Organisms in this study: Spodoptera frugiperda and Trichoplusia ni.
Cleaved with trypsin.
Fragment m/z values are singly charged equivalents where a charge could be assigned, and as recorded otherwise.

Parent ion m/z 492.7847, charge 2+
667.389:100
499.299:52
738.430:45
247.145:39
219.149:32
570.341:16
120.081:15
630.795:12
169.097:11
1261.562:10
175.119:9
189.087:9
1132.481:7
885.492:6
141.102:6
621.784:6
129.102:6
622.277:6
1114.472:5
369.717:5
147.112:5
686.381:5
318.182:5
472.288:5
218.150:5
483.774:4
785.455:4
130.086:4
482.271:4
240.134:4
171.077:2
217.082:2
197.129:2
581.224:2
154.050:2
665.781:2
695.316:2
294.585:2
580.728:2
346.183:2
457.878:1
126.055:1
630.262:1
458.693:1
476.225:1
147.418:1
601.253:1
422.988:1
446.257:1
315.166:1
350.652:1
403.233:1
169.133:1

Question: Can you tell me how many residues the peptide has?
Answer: 10 amino acid residues.

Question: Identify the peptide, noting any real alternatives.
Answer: VFAPAPVGAR
Confidence in the match: high, 99%

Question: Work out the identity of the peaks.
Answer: {"immonium F": 120.08, "internal AP-CO": 141.10, "internal AP": 169.10, "internal PV-CO": 169.13, "y1": 175.12, "internal PV": 197.13, "a2": 219.15, "internal APA": 240.13, "b2": 247.15, "b3": 318.18, "y8++": 369.72, "y5-NH3": 482.27, "y5": 499.30, "y6": 570.34, "y7": 667.39, "y8": 738.43, "y9": 885.49}

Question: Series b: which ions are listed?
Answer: b2 and b3.

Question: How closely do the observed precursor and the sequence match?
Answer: Using the theoretical m/z of 492.7849, one obtains an error of -0.4 ppm.

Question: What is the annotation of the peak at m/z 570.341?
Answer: Identity of m/z 570.341: y6 - the last 6 residues (APVGAR), charge 1+.